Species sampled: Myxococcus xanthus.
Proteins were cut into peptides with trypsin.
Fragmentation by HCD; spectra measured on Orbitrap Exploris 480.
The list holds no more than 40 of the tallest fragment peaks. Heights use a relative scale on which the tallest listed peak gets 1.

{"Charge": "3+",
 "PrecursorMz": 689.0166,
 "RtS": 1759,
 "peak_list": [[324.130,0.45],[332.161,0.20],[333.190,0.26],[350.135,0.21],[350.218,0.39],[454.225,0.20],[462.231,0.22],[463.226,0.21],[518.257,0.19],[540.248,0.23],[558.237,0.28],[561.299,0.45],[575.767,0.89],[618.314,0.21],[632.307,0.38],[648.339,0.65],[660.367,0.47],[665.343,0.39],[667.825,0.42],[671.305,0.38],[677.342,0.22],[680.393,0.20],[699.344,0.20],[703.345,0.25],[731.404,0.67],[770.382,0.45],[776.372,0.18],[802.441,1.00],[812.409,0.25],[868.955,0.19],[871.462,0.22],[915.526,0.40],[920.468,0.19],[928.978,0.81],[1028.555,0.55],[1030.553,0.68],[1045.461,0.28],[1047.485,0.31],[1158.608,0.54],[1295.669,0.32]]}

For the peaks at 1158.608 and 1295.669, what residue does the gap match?
The separation is 137.061, consistent with histidine (H) at residue mass 137.059.

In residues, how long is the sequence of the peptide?
19 residues long.

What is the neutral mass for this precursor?
2064.028 Da, obtained as 3 × (m/z − 1.00728).

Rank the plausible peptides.
AHDYALVHQDIAAVVEASR
Confidence: 0.99

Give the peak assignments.
333.190,y3
462.231,y4
561.299,y5
660.367,y6
731.404,y7
802.441,y8
915.526,y9
1030.553,y10
1158.608,y11
1295.669,y12
648.339,y12^2
871.462,y16^2
928.978,y17^2
665.343,y18^3
324.130,b3
770.382,b7
454.225,b8^2
518.257,b9^2
575.767,b10^2
632.307,b11^2
667.825,b12^2
703.345,b13^2
920.468,y17-NH3^2
350.135,int(DYA)
350.218,int(LVH)